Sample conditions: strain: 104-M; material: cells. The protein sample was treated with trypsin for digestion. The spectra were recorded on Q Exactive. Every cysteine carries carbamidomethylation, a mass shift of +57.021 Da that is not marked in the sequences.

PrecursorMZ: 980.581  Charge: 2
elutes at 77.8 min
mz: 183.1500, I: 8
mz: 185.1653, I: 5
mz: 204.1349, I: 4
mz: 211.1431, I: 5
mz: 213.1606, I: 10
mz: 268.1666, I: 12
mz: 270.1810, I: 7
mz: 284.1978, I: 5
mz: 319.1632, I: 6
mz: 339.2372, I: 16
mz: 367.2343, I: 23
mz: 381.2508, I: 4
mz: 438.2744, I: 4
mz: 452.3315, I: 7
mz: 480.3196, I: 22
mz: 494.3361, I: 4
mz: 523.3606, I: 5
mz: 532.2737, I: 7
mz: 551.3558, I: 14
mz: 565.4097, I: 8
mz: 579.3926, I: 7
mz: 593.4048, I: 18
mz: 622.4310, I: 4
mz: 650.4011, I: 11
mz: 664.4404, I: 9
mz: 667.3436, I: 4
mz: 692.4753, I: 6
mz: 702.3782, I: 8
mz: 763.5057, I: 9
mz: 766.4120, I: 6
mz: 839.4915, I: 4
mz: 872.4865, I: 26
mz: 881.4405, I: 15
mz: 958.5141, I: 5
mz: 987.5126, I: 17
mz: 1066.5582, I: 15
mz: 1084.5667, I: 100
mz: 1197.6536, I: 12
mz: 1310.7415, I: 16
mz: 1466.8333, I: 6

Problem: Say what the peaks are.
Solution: [(204.1349, "y2 +GK"), (319.1632, "y3 +D"), (532.2737, "y5 +NV"), (702.3782, "y7 +GL"), (872.4865, "y9 +GL"), (987.5126, "y10 +N[Deamidated]"), (1084.5667, "y11 +P"), (1197.6536, "y12 +L"), (1310.7415, "y13 +L"), (1466.8333, "y15 +GV"), (213.1606, "b2 +VL"), (284.1978, "b3 +A"), (381.2508, "b4 +P"), (494.3361, "b5 +L"), (551.3558, "b6 +G"), (763.5057, "b8 +VL"), (1066.5582, "y11-18"), (185.1653, "a2"), (523.3606, "a6"), (183.1500, "internal PL-28"), (211.1431, "internal PL"), (268.1666, "internal PLG"), (270.1810, "internal LGV"), (367.2343, "internal PLGV"), (480.3196, "internal PLGVL"), (593.4048, "internal PLGVLL")]

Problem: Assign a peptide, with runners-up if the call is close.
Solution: VLAPLGVLLPN[Deamidated]GLGLNVDGK, very high

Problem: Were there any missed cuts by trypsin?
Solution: No, none.

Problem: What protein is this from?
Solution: Invasion associated locus B family protein (BruAb1_0488, Q57EQ1), residues 115 to 134.